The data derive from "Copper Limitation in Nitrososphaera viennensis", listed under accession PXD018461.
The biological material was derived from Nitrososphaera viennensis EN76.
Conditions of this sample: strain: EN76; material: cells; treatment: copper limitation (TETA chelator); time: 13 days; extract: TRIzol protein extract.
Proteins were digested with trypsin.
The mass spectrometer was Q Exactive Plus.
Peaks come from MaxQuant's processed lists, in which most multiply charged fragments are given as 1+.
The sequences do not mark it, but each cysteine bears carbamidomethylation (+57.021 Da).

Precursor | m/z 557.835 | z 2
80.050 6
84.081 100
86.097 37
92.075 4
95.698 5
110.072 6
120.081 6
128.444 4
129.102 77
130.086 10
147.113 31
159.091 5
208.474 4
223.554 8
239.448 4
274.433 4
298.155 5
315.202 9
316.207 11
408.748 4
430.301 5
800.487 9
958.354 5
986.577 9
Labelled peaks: y1 = 147.113 | y4 = 430.301 | y7 = 800.487 | y8 = 986.577 | y1-H2O = 129.102 | y1-NH3 = 130.086 | b2-NH3 = 298.155 | K-NH3 immonium = 84.081 | L/I immonium = 86.097 | W immonium = 159.091
Proposed sequence: KWIQELGLK
ID confidence: firm
Explained intensity: 79%
Bond coverage: 4 of 8
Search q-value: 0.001
From protein: Phosphate-specific transport system accessory protein PhoU (phoU3, A0A060HLI1)